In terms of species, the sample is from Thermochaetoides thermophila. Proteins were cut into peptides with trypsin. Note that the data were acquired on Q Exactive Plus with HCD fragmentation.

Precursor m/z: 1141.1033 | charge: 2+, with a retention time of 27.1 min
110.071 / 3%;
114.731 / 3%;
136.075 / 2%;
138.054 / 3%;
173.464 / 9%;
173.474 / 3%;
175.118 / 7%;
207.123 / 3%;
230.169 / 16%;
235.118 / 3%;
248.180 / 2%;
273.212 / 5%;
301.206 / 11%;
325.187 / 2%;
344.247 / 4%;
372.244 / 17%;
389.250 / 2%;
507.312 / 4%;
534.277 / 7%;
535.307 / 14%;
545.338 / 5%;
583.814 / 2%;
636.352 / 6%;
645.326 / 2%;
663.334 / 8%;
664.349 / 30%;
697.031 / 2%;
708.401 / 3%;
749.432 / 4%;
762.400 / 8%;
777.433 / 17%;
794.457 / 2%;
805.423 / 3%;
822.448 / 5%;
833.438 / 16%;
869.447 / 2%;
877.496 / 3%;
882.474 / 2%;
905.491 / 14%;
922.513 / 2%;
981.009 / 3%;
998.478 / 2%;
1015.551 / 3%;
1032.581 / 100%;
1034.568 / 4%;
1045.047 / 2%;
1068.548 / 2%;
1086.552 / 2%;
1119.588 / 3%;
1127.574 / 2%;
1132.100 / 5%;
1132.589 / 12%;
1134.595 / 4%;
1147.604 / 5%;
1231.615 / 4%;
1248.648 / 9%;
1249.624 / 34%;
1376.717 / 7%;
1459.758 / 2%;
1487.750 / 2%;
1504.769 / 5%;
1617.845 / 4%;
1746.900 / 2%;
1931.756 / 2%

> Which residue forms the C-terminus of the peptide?
Arginine [R].

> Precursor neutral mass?
2280.192 Da; that is (m/z − 1.00728) times 2.

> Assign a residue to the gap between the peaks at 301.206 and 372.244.
Observed 71.038, residue mass 71.037, matched to alanine (A).

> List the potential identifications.
[TMT6plex]-AAYELQQTDPINYGVLTR
Probability: 0.99

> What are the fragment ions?
175.118 [y1]; 389.250 [y3]; 545.338 [y5]; 708.401 [y6]; 822.448 [y7]; 1032.581 [y9]; 1147.604 [y10]; 1248.648 [y11]; 1376.717 [y12]; 1504.769 [y13]; 1617.845 [y14]; 1746.900 [y15]; 301.206 [b1]; 372.244 [b2]; 535.307 [b3]; 664.349 [b4]; 777.433 [b5]; 905.491 [b6]; 1134.595 [b8]; 1249.624 [b9]; 1459.758 [b11]; 805.423 [y7-NH3]; 1487.750 [y13-NH3]; 1231.615 [b9-H2O]; 273.212 [a1]; 344.247 [a2]; 507.312 [a3]; 636.352 [a4]; 749.432 [a5]; 877.496 [a6]; 1132.100 [parent-H2O²⁺]; 1132.589 [parent-NH3²⁺]; 325.187 [int. PIN]; 136.075 [Imm-Y]; 230.169 [cleaved tag]

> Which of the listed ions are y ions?
y1, y3, y5, y6, y7, y9, y10, y11, y12, y13, y14 and y15.

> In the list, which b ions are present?
b1, b2, b3, b4, b5, b6, b8, b9 and b11.